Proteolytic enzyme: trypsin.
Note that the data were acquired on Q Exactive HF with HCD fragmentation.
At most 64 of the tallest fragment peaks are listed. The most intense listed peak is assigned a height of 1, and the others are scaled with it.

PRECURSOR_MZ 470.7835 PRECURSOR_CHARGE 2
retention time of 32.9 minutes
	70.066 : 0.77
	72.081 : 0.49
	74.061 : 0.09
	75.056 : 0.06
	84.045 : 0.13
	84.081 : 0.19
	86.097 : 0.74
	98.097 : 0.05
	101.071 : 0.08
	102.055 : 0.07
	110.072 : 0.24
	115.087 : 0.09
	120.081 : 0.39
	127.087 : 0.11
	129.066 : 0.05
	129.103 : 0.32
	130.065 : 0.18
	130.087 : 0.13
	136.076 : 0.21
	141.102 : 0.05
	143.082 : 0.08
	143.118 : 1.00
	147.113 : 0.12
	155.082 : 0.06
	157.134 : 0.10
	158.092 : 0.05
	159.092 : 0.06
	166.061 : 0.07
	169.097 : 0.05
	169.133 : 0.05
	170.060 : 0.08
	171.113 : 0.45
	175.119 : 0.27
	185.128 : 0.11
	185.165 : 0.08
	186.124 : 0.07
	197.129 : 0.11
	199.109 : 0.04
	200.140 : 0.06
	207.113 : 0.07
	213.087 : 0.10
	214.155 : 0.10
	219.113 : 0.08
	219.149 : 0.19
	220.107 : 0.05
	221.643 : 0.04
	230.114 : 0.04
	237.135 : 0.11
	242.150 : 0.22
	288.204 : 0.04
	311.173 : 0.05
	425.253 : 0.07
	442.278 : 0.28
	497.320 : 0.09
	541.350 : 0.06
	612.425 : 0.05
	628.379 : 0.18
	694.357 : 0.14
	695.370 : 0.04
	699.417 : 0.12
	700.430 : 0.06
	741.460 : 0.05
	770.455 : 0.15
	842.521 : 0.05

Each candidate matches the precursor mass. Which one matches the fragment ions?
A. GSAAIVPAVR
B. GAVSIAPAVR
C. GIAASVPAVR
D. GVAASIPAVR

Best fit: C

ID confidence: 99%
Interpreted peaks:
Imm-P	70.066
Imm-V	72.081
Imm-L/I	86.097
internal-AA-CO	115.087
internal-PA-CO	141.102
internal-AA	143.082
a2	143.118
internal-IA-CO	157.134
y1-NH3	158.092
internal-PA	169.097
internal-VP-CO	169.133
b2	171.113
y1	175.119
internal-IA	185.128
internal-VP	197.129
a3	214.155
internal-AAS	230.114
b3	242.150
y4-NH3	425.253
y4	442.278
y5	541.350
y6	628.379
y7	699.417
y8	770.455